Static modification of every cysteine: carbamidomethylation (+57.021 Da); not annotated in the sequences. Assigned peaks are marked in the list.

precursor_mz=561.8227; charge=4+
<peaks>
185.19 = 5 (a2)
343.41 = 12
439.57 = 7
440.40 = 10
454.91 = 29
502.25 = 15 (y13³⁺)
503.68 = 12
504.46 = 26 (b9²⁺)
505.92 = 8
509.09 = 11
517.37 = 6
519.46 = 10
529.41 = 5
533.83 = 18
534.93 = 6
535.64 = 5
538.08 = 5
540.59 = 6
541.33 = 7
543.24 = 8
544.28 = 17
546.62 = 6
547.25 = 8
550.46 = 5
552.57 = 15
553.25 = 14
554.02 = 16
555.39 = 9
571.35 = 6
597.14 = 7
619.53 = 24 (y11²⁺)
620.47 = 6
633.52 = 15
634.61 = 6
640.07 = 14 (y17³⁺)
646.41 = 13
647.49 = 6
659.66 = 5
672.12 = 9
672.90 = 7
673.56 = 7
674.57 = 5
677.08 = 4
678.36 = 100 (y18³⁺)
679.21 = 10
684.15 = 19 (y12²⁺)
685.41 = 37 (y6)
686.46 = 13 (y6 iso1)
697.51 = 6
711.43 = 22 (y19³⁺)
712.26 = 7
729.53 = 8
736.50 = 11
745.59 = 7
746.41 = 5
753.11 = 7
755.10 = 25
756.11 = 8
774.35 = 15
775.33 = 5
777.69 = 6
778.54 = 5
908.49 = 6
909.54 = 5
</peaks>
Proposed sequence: IVDKDGIHELPTIKPQVSVR
Confidence in the match: 99%
Mods: none
Chemical formula: C100H170N28O30
Calculated monoisotopic mass: 2243.2638 Da
Precursor error: -0.9 ppm
Cleavages seen: 7 of 19

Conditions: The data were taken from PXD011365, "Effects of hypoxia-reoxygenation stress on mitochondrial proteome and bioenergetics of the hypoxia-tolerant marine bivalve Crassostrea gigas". Taxon: Magallana gigas. Experimental condition: material: gill mitochondria; extract: phosphoprotein-enriched mitochondrial proteins. Proteolysis was carried out with trypsin. Fragments were measured at unit resolution, so match them within 0.5 m/z.